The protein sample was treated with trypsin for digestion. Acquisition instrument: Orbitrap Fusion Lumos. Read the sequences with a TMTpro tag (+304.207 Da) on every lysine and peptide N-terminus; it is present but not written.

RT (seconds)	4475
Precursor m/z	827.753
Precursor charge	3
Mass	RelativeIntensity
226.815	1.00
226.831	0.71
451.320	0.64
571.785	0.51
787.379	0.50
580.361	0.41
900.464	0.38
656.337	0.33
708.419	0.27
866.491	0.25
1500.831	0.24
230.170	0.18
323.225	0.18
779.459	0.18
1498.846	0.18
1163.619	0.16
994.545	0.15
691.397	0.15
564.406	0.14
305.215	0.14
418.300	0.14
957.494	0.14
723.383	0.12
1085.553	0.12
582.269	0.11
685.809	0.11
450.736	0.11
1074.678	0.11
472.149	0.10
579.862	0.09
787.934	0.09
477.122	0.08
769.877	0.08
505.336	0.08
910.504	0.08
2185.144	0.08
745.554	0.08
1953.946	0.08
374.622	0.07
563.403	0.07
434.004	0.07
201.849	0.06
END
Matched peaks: y1 +K 451.320, y2 +E 580.361, y3 +Q 708.419, y4 +A 779.459, y5 +S 866.491, y6 +Q 994.545, b3 +FGM[Oxidation] 656.337, b4 +M 787.379, b5 +L 900.464, b6 +G 957.494, b7 +Q 1085.553, y3-NH3 691.397, b4-CH4SO 723.383, whole tag 305.215
Putative peptide: FGM[Oxidation]MLGQGMDVQSAQEK
Confidence in the match: 98%
Other contenders: nothing close
Mods: oxidation on M3; Elemental formula: C93[13C]14H175N23[15N]4O33S3; Theoretical neutral mass: 2480.2359 Da; Bonds covered: 11 of 16; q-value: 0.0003; Observed mass: 2480.237 Da